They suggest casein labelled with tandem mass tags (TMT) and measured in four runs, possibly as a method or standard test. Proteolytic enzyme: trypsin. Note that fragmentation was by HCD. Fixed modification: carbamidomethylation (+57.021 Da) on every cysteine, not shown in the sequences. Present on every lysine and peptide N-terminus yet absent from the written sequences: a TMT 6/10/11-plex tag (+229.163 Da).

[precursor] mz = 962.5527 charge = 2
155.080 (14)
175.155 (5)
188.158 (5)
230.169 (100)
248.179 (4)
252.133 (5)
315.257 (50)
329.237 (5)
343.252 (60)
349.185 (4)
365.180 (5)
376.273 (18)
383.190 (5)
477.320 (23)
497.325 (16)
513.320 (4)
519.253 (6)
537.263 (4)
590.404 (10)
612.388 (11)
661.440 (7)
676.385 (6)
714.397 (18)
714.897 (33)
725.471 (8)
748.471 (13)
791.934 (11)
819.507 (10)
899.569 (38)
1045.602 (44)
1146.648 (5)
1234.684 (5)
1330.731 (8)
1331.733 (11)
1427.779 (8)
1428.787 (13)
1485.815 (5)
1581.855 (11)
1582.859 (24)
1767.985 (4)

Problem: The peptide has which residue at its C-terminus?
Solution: Lysine, written K.

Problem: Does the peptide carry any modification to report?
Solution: The answer is no.

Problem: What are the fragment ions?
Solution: {"230.169": "tag ion", "343.252": "b1", "315.257": "a1", "1045.602": "y8", "477.320": "y2", "376.273": "y1", "714.397": "y12++", "497.325": "b3", "155.080": "int. PG", "1428.787": "y12 isotope", "748.471": "y5", "1331.733": "y11 isotope", "1581.855": "y14", "590.404": "y3", "819.507": "y6", "1427.779": "y12", "1330.731": "y11", "661.440": "y4", "252.133": "int. PGP", "1146.648": "y9", "383.190": "int. PPST", "349.185": "int. PGPP", "537.263": "int. PGPPST"}

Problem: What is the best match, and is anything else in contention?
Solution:
- LPGPPSTPEASAITK: 0.99